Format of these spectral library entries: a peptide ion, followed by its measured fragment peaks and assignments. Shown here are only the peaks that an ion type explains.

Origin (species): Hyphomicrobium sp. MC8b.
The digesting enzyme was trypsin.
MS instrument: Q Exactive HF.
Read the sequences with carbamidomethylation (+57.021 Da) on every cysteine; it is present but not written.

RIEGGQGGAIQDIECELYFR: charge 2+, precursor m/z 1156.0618
[175.12,34] = y1
[242.15,3] = internal IQ
[305.16,6] = y2-NH3
[371.24,4] = a3
[382.21,5] = b3-NH3
[399.24,22] = b3
[403.16,3] = internal IEC
[468.23,4] = y3-NH3
[485.25,5] = y3
[513.28,3] = b5
[532.21,4] = internal IECE
[591.80,4] = b12²⁺
[598.33,28] = y4
[698.36,4] = b7
[755.38,5] = b8
[826.41,5] = b9
[887.41,27] = y6
[939.50,10] = b10
[1016.46,5] = y7
[1067.55,16] = b11
[1129.54,79] = y8
[1147.07,17] = precursor-H2O²⁺
[1147.55,100] = precursor-NH3²⁺
[1165.56,23] = b12-NH3
[1182.59,94] = b12
[1244.56,6] = y9
[1295.68,12] = b13
[1372.63,4] = y10
[1424.72,25] = b14
[1670.82,5] = y14
[1696.75,4] = b16-NH3
[1713.79,19] = b16
[1826.88,4] = b17
[2041.90,4] = y18
[2109.00,4] = a19
[2110.00,10] = a19 M+1
[2136.97,4] = b19
[2138.02,6] = y19-NH3
[2155.01,6] = y19
Posterior probability: 99%

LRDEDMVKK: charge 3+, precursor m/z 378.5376
[84.04,10] = imm(E-H2O)
[84.08,69] = imm(K-NH3)
[86.10,25] = imm(L/I)
[88.04,7] = imm(D)
[101.11,2] = imm(K)
[102.06,8] = imm(E)
[104.05,38] = imm(M)
[129.10,100] = y1-H2O
[130.09,18] = y1-NH3
[147.11,21] = y1
[228.17,9] = internal VK
[253.17,21] = y4²⁺
[257.20,7] = y2-H2O
[270.19,9] = b2
[272.14,6] = internal RD
[275.21,13] = y2
[374.27,11] = y3
[385.22,18] = b3
[486.27,10] = a4
[514.26,10] = b4
[516.20,4] = internal RDED
[629.29,39] = b5
[760.33,3] = b6
Posterior probability: 99%

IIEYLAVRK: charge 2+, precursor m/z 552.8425
[84.04,5] = imm(E-H2O)
[84.08,12] = imm(K-NH3)
[86.10,100] = imm(L/I)
[102.06,6] = imm(E)
[112.09,2] = imm(R-NH3)
[129.10,19] = y1-H2O
[130.09,4] = y1-NH3
[136.08,8] = imm(Y)
[147.11,7] = y1
[199.18,39] = a2
[215.14,4] = internal IE-CO
[227.17,13] = b2
[243.13,2] = internal IE
[286.19,2] = y2-NH3
[303.22,2] = y2
[473.32,8] = y4
[519.28,6] = b4
[586.40,8] = y5
[632.36,6] = b5
[749.47,15] = y6
[860.50,2] = y7-H2O
[878.51,25] = y7
[991.57,2] = y8
Posterior probability: 99%

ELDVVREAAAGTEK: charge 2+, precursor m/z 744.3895
[129.10,87] = y1-H2O
[130.09,64] = y1-NH3
[147.11,100] = y1
[171.15,22] = internal VV-CO
[199.14,29] = internal VV
[215.14,65] = a2
[225.12,11] = b2-H2O
[258.14,61] = y2-H2O
[276.15,30] = y2
[340.15,19] = b3-H2O
[358.16,21] = b3
[377.20,10] = y3
[434.22,28] = y4
[439.22,9] = b4-H2O
[505.26,10] = y5
[565.81,28] = y11²⁺
[576.30,7] = y6
[647.34,7] = y7
[679.87,9] = y13²⁺
[735.38,36] = precursor-H2O²⁺
[894.46,6] = b8-H2O
[912.47,17] = b8
[932.48,7] = y9
[955.52,22] = a9
[965.50,9] = b9-H2O
[966.49,8] = b9-NH3
[983.51,36] = b9
[1026.55,22] = a10
[1031.54,10] = y10
[1036.52,7] = b10-H2O
[1054.56,34] = b10
[1083.57,9] = a11
[1111.57,36] = b11
[1184.63,31] = a12
[1194.60,23] = b12-H2O
[1212.61,25] = b12
[1245.63,22] = y12
[1341.67,38] = b13
Posterior probability: 99%